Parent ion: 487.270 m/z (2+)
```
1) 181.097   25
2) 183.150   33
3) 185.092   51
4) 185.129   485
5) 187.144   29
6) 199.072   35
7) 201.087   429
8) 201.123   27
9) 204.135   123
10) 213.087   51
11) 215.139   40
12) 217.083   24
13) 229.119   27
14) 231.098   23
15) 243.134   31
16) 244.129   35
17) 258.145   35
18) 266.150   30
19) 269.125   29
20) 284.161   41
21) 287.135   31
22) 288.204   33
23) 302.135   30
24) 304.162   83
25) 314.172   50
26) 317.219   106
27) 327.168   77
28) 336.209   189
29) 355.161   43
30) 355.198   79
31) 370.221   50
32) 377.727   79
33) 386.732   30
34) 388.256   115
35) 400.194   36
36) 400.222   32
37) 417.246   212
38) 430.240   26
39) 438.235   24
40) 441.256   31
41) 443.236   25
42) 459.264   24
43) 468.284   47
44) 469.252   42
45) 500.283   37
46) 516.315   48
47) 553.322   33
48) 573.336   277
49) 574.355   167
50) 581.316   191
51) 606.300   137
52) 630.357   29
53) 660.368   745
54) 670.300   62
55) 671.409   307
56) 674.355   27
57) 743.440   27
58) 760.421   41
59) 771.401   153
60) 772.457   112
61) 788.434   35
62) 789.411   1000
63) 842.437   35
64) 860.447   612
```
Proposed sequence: LAESGVLER (confidence 99%)
PTMs: none | Calculated monoisotopic mass: 972.5240 Da | Intensity explained: 61% | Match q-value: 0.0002 | Species: Chlorobaculum tepidum | Observed mass: 972.525 Da
Ions assigned:
185.129,b2
199.072,internal-ES-H2O
201.087,internal-AE
215.139,internal-LE-CO
217.083,internal-ES
243.134,internal-LE
244.129,internal-SGV
287.135,y2-NH3
304.162,y2
314.172,b3
400.222,y3-NH3
417.246,y3
516.315,y4
573.336,y5
660.368,y6
771.401,y7-H2O
789.411,y7
842.437,y8-H2O
860.447,y8

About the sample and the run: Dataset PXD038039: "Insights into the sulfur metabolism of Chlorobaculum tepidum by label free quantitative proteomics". The sample originates from Chlorobaculum tepidum TLS. Conditions of this sample: material: extracellular sulfur globules; time: 40 hours post incubation. The digestion used trypsin. Tandem mass spectra were obtained by HCD.